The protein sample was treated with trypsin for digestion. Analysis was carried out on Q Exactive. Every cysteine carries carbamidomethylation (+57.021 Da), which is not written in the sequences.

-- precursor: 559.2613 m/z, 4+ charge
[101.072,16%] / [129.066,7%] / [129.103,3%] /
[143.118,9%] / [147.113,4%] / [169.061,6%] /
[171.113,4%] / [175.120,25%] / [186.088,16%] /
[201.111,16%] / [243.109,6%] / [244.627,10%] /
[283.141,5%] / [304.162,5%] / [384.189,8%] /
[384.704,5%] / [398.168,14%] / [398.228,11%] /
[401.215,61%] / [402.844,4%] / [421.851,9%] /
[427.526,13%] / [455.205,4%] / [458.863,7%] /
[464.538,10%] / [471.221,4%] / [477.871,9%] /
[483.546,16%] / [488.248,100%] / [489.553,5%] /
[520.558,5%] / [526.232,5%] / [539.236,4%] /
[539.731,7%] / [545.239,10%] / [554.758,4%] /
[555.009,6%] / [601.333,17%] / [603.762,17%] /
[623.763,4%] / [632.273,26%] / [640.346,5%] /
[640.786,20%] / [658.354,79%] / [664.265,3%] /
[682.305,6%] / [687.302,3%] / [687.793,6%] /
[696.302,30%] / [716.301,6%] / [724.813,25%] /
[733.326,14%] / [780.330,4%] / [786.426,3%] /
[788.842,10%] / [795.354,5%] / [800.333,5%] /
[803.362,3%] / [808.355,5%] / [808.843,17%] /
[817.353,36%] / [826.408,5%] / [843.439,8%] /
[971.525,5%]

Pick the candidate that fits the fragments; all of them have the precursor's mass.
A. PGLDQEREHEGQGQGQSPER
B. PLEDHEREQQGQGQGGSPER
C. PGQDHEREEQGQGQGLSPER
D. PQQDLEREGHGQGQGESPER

Select C (PGQDHEREEQGQGQGLSPER). Matched b and y fragment ions: 7 for A, 9 for B, 26 for C and 7 for D.

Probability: 99%
Annotated peaks:
m/z 175.12: y1+
m/z 304.16: y2+
m/z 401.22: y3+
m/z 201.11: y3++
m/z 488.25: y4+
m/z 244.63: y4++
m/z 601.33: y5+
m/z 658.35: y6+
m/z 843.44: y8+
m/z 283.14: b3+
m/z 398.17: b4+
m/z 664.27: b6+
m/z 539.73: b9++
m/z 603.76: b10++
m/z 402.84: b10+++
m/z 632.27: b11++
m/z 421.85: b11+++
m/z 696.30: b12++
m/z 464.54: b12+++
m/z 724.81: b13++
m/z 483.55: b13+++
m/z 788.84: b14++
m/z 526.23: b14+++
m/z 817.35: b15++
m/z 545.24: b15+++
m/z 687.30: b19+++
m/z 384.19: y3-NH3+
m/z 471.22: y4-NH3+
m/z 640.35: y6-H2O+
m/z 384.70: y7-H2O++
m/z 826.41: y8-NH3+
m/z 623.76: b11-NH3++
m/z 687.79: b12-NH3++
m/z 716.30: b13-NH3++
m/z 780.33: b14-NH3++
m/z 808.36: b15-H2O++
m/z 808.84: b15-NH3++
m/z 554.76: prec-H2O++++
m/z 555.01: prec-NH3++++
m/z 143.12: GL-CO internal
m/z 171.11: GL internal
m/z 186.09: GQ internal
m/z 243.11: GQG internal
m/z 101.07: immonium Q